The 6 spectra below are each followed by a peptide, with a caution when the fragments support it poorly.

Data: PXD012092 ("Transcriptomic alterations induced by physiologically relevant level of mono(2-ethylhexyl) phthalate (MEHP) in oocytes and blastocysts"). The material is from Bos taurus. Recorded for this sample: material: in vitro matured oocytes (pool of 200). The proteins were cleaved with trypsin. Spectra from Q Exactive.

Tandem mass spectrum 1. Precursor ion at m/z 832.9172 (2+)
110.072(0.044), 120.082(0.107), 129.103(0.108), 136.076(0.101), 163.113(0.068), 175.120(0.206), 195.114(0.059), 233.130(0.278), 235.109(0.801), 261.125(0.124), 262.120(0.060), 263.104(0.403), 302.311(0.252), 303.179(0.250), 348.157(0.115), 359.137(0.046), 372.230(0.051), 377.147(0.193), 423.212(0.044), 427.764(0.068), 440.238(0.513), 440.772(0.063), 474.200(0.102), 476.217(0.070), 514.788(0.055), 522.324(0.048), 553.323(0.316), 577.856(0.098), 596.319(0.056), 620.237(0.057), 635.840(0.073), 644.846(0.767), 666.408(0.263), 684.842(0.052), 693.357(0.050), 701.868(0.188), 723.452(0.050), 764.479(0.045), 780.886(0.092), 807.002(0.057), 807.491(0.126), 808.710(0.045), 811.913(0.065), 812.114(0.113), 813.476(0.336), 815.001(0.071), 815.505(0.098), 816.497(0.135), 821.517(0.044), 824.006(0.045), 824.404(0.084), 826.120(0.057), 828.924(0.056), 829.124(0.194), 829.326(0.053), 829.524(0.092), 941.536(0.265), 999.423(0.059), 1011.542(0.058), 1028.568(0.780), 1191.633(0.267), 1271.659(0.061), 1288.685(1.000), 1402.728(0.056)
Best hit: no reliable match

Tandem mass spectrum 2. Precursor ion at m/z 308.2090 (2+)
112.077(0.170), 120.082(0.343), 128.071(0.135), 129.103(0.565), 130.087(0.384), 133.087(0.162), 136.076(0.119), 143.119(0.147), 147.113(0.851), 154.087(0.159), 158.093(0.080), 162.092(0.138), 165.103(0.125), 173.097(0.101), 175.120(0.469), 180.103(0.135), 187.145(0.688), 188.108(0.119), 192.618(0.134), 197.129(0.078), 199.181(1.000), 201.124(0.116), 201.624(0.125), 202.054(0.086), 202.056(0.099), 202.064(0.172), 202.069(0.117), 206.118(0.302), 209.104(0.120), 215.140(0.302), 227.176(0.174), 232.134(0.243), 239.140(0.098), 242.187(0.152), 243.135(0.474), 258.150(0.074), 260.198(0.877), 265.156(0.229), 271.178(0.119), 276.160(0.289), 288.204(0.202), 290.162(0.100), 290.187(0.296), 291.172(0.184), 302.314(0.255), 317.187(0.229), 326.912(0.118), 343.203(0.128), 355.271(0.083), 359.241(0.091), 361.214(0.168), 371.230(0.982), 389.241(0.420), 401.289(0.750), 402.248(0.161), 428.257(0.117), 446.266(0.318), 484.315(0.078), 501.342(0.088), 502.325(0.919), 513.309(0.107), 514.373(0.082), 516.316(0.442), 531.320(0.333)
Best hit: unidentified

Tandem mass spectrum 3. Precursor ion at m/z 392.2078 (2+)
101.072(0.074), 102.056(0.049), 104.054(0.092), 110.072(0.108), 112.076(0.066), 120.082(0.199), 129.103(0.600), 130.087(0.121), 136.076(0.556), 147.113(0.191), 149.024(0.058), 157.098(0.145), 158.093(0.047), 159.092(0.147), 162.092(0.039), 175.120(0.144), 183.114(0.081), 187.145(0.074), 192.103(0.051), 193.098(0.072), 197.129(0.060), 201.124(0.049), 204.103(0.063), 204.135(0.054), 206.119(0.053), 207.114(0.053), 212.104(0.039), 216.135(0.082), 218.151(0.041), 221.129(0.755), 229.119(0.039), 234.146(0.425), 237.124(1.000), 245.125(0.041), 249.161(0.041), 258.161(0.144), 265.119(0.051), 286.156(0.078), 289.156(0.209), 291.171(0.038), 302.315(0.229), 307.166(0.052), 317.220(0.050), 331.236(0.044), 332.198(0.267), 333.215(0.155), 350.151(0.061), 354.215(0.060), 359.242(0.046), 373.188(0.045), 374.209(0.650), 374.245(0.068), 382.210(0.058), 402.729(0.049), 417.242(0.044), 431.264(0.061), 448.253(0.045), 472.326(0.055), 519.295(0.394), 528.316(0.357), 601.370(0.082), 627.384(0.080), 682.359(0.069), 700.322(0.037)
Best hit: none found

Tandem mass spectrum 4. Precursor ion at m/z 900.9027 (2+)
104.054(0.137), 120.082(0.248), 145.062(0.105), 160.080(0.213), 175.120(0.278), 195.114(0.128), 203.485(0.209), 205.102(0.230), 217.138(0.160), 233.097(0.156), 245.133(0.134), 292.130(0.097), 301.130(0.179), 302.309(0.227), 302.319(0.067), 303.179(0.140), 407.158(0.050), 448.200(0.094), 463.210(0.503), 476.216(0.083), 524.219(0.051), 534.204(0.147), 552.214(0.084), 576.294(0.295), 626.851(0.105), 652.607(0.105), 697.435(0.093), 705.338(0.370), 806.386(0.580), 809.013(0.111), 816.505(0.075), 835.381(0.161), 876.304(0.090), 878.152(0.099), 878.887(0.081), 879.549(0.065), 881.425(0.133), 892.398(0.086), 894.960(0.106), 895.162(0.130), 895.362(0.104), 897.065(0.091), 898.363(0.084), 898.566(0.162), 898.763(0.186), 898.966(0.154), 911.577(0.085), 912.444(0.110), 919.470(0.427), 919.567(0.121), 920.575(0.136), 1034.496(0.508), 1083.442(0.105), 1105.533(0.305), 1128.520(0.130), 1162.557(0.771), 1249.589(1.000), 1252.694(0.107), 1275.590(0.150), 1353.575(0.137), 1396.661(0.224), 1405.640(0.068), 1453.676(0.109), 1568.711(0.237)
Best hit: not identified

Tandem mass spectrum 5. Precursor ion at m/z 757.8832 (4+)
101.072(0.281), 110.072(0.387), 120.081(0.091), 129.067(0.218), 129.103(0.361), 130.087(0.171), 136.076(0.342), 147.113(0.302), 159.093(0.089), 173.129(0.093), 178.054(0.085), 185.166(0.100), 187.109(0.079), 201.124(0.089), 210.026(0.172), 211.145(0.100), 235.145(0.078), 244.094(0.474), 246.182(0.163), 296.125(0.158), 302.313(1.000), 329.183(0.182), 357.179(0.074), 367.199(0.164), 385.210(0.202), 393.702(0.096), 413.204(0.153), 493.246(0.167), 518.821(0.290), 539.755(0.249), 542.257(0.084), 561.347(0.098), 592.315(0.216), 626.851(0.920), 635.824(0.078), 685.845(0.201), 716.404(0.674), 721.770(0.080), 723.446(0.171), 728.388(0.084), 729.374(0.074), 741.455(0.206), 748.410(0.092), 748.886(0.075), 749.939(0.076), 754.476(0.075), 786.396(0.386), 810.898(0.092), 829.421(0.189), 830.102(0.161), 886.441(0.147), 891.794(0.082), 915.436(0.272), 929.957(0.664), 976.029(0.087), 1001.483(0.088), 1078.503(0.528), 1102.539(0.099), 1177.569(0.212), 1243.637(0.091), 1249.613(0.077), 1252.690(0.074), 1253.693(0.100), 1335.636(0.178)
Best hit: unknown

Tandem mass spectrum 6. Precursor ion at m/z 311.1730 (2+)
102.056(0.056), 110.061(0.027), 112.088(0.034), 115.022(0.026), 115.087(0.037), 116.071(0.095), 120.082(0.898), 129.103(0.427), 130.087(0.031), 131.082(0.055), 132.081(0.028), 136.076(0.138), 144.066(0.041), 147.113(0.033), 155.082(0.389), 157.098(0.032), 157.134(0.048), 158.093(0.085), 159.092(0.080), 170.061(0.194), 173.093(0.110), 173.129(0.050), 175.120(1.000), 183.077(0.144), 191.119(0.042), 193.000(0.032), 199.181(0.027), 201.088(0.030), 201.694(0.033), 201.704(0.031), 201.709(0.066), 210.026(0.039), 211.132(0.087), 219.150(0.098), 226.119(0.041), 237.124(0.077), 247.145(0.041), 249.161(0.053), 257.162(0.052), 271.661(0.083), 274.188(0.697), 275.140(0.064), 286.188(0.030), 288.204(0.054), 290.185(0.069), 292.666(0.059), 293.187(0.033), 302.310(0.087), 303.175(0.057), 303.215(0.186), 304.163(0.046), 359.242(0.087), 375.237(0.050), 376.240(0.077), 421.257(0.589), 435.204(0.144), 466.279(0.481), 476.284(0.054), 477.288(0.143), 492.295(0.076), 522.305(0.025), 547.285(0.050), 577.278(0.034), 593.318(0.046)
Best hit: unassigned